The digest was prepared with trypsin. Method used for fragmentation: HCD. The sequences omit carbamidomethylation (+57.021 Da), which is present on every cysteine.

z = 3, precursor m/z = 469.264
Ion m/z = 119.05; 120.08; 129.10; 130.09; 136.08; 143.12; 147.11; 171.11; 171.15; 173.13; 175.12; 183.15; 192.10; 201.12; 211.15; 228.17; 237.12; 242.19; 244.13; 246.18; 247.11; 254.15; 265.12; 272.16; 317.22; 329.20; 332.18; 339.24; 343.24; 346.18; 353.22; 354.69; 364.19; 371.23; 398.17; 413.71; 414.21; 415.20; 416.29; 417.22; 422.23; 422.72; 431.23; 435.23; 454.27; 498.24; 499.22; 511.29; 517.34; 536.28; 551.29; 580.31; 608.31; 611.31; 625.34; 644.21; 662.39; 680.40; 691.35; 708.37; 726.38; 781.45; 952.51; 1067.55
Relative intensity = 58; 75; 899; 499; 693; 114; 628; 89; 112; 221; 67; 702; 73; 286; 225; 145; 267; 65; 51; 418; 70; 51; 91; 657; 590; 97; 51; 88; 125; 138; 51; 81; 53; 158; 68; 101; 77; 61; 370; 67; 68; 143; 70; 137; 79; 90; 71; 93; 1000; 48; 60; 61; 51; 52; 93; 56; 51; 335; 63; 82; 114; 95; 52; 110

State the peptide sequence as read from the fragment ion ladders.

A neutral mass of 1404.770 Da follows from the precursor at m/z 469.264 with charge 3+.

y series, reading in from the C-terminus, initial value water plus a proton (19.018):
y1 147.11: +128.09 = K
y2 246.18: +99.07 = V
y3 317.22: +71.04 = A
y4 416.29: +99.07 = V
y5 517.34: +101.05 = T
y6 680.40: +163.06 = Y
y7 781.45: +101.05 = T
y9 952.51: +171.06 = maybe G + N; order not shown
y10 1067.55: +115.04 = D
Last y -> MH+ (whole peptide): 338.23 = an unassigned stretch

b-ion series, N-terminus onward, starting at 1.007 (a proton):
b2 211.15: +210.14 = maybe L/I + P; order not shown
b3 339.24: +128.09 = K
b4 454.27: +115.03 = D
b5 511.29: +57.02 = G
b6 625.34: +114.05 = N
b7 726.38: +101.04 = T

Result: <gap 210.14>KDGNTYTVAVK, incomplete where a mass is shown.

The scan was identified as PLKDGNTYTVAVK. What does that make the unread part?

210.14 = PL (calculated 210.137)
The peptide's calculated mass is 1404.761 Da.

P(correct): 0.99
Ion assignments: y5 (517.34) | y1-H2O (129.10) | a2 (183.15) | imm(Y) (136.08) | TVA internal (272.16) | y1 (147.11) | y3 (317.22) | y1-NH3 (130.09) | y2 (246.18) | y4 (416.29) | y6 (680.40) | TV internal (201.12) | TY-CO internal (237.12) | b2 (211.15) | TV-CO internal (173.13) | TVAV internal (371.23) | y2-H2O (228.17) | YTV-H2O internal (346.18) | YTVA internal (435.23) | b7 (726.38) | VA-CO internal (143.12) | y10 (1067.55) | y7 (781.45) | b6 (625.34) | b5 (511.29) | TY internal (265.12) | VA internal (171.11) | b3 (339.24) | b7-H2O (708.37) | b7-H2O^2 (354.69) | b4 (454.27) | TY-H2O internal (247.11) | LK internal (242.19) | KDGN internal (415.20) | YTV internal (364.19) | y9 (952.51) | y6-H2O (662.39) | TVA-H2O internal (254.15) | KD internal (244.13) | b6-NH3 (608.31) | b10-H2O^2 (536.28)